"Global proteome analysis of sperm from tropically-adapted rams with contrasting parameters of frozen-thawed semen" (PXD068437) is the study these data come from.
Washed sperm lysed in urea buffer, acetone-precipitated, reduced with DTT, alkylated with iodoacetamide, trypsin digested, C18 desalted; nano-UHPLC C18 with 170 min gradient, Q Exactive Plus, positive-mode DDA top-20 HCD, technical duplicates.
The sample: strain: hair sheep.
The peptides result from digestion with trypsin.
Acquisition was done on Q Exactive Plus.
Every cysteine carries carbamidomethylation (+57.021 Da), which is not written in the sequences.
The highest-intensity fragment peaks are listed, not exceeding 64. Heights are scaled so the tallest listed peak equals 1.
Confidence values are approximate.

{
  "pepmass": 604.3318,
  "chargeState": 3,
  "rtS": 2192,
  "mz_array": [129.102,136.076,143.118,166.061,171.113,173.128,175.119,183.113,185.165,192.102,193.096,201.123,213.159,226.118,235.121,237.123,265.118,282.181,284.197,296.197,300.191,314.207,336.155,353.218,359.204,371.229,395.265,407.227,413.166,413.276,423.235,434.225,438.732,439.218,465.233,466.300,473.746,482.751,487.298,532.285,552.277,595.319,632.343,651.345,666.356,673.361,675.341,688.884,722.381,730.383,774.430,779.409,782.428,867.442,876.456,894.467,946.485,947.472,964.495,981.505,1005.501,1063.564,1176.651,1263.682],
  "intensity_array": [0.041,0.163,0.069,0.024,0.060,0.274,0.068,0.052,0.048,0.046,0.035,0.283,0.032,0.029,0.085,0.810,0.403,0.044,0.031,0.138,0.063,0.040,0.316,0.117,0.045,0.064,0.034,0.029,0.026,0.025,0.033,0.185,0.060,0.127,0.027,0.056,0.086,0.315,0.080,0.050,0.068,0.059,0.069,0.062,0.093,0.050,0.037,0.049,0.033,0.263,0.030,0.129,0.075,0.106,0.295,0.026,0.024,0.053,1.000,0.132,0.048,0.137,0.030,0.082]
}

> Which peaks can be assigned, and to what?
{"y(1) +R": 175.119, "y(3) +PS": 359.204, "y(4) +K": 487.298, "y(6) +GE": 673.361, "y(7) +G": 730.383, "y(8) +H": 867.442, "y(8)(2+)": 434.225, "y(9) +P": 964.495, "y(9)(2+)": 482.751, "y(10) +V": 1063.564, "y(10)(2+)": 532.285, "y(11) +I": 1176.651, "y(12) +S": 1263.682, "y(12)(2+)": 632.343, "y(13)(2+) +I": 688.884, "b(2) +TY": 265.118, "b(3) +A": 336.155, "y(9)-18": 946.485, "y(9)-17": 947.472, "y(9)-18(2+)": 473.746, "a(2)": 237.123, "AV-28 internal": 143.118, "AV internal": 171.113, "IS-28 internal": 173.128, "IS-18 internal": 183.113, "VI-28 internal": 185.165, "IS internal": 201.123, "VI internal": 213.159, "PH internal": 235.121, "VIS-18 internal": 282.181, "AVI internal": 284.197, "ISI-18 internal": 296.197, "VIS internal": 300.191, "ISI internal": 314.207, "AVIS internal": 371.229, "VISI internal": 413.276, "Imm-Y": 136.076}

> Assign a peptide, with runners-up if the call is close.
1) TYAVISIVPHGGEKPSR	99%

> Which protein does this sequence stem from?
Lipocalin/cytosolic fatty-acid binding domain-containing protein (JEQ12_013376, A0A836A858), residues 227 to 243 (not unique: other genes encoding it, 1).

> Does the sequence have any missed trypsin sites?
No missed sites.